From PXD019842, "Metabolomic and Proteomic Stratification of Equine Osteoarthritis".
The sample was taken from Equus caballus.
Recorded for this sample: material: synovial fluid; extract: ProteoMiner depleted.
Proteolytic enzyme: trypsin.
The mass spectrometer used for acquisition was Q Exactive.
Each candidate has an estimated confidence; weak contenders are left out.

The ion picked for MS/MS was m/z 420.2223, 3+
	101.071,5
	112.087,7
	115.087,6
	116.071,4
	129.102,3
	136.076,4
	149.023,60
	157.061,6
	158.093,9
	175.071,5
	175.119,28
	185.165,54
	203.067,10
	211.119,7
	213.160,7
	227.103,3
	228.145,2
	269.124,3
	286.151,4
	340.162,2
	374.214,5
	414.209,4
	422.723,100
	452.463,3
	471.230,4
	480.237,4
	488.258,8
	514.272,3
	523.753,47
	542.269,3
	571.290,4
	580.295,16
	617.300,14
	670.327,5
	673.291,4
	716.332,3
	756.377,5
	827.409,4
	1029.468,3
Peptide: VISDARENAQR, 99%
Modified residues: none
Precursor error: +2.0 ppm
Intensity explained: 75%
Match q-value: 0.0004
Precursor neutral mass: 1257.645 Da
Peak labels: 101.071 [Imm-Q]; 112.087 [Imm-R-NH3]; 158.093 [y1-NH3]; 175.071 [int SD-CO]; 175.119 [y1]; 185.165 [a2]; 203.067 [int SD]; 213.160 [b2]; 228.145 [int AR]; 286.151 [y2-NH3]; 374.214 [y3]; 414.209 [y7-NH3^2]; 422.723 [y7^2]; 471.230 [y4-NH3]; 480.237 [y8^2]; 488.258 [y4]; 523.753 [y9^2]; 571.290 [y10-H2O^2]; 580.295 [y10^2]; 617.300 [y5]; 756.377 [y6-NH3]; 827.409 [y7-NH3]; 1029.468 [y9-NH3]